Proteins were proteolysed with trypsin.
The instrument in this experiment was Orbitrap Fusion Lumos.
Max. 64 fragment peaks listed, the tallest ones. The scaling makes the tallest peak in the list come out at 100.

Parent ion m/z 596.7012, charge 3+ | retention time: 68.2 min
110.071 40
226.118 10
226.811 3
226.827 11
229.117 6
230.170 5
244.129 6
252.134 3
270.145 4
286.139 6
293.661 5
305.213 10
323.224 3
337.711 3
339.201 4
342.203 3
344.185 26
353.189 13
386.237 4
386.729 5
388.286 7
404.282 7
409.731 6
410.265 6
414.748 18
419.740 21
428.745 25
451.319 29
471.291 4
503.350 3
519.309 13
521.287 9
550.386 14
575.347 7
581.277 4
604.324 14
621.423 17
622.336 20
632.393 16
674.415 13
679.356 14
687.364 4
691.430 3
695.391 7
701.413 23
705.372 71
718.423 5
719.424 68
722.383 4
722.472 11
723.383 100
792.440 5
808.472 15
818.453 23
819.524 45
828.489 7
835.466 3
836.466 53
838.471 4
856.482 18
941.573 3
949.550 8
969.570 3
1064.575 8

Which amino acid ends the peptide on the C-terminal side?
Lysine (K).

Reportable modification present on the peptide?
Yes. Reportable: a TMTpro tag on the N-terminus and a TMTpro tag on K11.

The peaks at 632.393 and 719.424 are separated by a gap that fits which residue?
A gap of 87.031 fits serine (S), residue mass 87.032.

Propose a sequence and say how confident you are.
1) (+304.21)-VDLSHIPTAVK(+304.21) (0.99)

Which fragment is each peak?
m/z 110.071: immonium H
m/z 252.134: internal PTA-H2O
m/z 270.145: internal PTA
m/z 305.213: cleaved tag
m/z 386.237: y8(3+)
m/z 404.282: b1
m/z 410.265: y5(2+)
m/z 419.740: b5-H2O(2+)
m/z 428.745: b5(2+)
m/z 451.319: y1
m/z 519.309: b2
m/z 550.386: y2
m/z 621.423: y3
m/z 632.393: b3
m/z 691.430: a4
m/z 701.413: b4-H2O
m/z 719.424: b4
m/z 722.472: y4
m/z 819.524: y5
m/z 828.489: a5
m/z 838.471: b5-H2O
m/z 856.482: b5
m/z 941.573: a6
m/z 969.570: b6